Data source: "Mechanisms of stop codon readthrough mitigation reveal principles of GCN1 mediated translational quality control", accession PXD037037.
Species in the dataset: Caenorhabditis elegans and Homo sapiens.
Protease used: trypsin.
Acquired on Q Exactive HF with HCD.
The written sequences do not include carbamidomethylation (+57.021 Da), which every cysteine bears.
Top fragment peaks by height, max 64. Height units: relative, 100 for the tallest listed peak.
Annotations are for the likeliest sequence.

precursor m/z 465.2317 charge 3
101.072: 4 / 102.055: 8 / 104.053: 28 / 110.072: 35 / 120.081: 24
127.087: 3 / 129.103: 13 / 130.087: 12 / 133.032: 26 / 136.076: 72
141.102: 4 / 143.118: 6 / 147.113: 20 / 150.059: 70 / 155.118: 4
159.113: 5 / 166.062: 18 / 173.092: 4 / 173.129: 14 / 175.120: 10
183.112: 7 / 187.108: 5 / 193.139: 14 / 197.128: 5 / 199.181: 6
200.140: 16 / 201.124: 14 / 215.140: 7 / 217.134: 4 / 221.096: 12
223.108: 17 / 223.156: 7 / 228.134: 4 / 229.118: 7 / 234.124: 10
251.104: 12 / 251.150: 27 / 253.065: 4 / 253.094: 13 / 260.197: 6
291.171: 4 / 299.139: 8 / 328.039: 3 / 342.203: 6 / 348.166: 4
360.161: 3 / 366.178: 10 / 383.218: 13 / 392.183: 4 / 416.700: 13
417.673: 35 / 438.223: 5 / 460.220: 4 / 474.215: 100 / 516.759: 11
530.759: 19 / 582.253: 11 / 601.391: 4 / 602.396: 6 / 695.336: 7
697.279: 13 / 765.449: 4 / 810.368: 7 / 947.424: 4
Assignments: y1 = 150.059 | y2 = 221.096 | b2 = 251.150 | b3 = 366.178 | b5 = 582.253 | b6 = 695.336 | b7^2+ = 416.700 | b8 = 947.424 | b8^2+ = 474.215 | b9^2+ = 530.759 | a2 = 223.156 | internal DLL = 342.203 | imm E = 102.055 | imm M = 104.053 | imm H = 110.072
Top candidate: IHDSEIHDLLAM
P(correct): 99%
Modifications: none; Formula: C60H96N16O20S; Intensity explained: 41%; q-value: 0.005; Source protein: Intermediate filament protein ifa-4 (ifa-4, P90900); Protein's organism: Caenorhabditis elegans; Cleavage: one end was not made by the enzyme